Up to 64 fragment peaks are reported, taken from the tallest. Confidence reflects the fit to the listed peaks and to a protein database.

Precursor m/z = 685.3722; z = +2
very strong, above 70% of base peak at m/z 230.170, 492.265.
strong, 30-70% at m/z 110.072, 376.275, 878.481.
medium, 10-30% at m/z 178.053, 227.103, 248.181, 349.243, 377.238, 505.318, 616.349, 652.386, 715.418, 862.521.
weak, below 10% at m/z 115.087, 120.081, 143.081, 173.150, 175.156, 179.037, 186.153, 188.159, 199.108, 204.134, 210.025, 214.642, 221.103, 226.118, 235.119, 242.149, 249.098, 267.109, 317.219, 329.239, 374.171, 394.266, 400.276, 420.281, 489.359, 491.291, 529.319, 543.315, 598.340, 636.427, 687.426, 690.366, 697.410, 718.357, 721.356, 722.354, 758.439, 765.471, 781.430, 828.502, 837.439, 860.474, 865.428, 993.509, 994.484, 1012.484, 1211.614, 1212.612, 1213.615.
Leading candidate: (+229.16)-FDPEFEK(+229.16)
Match confidence: confident
Modifications: a TMT 6/10/11-plex tag on the N-terminus and a TMT 6/10/11-plex tag on K7 | Chemical formula: C59[13C]8H98N10[15N]2O18 | Theoretical neutral mass: 1368.7331 Da | Precursor error: -2.4 ppm | Backbone bonds with an ion: 6 of 6 | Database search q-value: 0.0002
What each peak is: 120.081: F immonium | 199.108: internal-PE-CO | 227.103: internal-PE | 230.170: intact tag | 349.243: a1 | 374.171: internal-PEF | 376.275: y1 | 377.238: b1 | 492.265: b2 | 505.318: y2 | 652.386: y3 | 690.366: a4 | 718.357: b4 | 781.430: y4 | 837.439: a5 | 860.474: y5-H2O | 865.428: b5 | 878.481: y5 | 993.509: y6

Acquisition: Digestion enzyme: trypsin.